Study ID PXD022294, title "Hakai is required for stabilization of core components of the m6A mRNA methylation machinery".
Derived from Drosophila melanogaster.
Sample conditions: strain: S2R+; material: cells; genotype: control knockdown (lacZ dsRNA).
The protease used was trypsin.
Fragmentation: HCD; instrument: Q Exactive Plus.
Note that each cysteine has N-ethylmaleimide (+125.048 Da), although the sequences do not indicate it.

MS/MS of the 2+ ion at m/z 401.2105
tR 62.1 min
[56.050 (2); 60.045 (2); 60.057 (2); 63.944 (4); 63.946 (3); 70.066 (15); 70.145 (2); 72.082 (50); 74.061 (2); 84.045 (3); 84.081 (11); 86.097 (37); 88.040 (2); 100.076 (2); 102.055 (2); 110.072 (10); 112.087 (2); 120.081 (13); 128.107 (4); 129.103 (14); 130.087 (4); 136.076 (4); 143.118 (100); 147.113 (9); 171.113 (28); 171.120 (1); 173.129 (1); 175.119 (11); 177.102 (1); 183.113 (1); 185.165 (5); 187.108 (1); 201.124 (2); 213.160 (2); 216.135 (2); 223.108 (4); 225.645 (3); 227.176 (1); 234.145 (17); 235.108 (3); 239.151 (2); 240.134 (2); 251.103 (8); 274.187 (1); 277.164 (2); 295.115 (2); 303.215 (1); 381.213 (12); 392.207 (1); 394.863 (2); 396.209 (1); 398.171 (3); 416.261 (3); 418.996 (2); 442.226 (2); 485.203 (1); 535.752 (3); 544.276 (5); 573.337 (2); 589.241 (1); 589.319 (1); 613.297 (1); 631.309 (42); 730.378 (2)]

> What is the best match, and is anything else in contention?
AVSYFSK - 99%

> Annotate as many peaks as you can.
60.045 -> immonium S, 72.082 -> immonium V, 84.081 -> immonium K-NH3, 120.081 -> immonium F, 129.103 -> y1-H2O, 130.087 -> y1-NH3, 136.076 -> immonium Y, 143.118 -> a2, 147.113 -> y1, 171.113 -> b2, 187.108 -> VS internal, 216.135 -> y2-H2O, 223.108 -> SY-CO internal, 234.145 -> y2, 235.108 -> FS internal, 240.134 -> b3-H2O, 251.103 -> SY internal, 381.213 -> y3, 392.207 -> prec-H2O^2, 398.171 -> SYF internal, 485.203 -> SYFS internal, 544.276 -> y4, 613.297 -> y5-H2O, 631.309 -> y5, 730.378 -> y6

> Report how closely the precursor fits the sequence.
The theoretical m/z is 401.2107, which gives an error of -0.5 ppm.

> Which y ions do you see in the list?
y1, y2, y3, y4, y5 and y6.

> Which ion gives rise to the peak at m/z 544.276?
m/z 544.276 = y4; the last 4 residues (YFSK), charge 1+.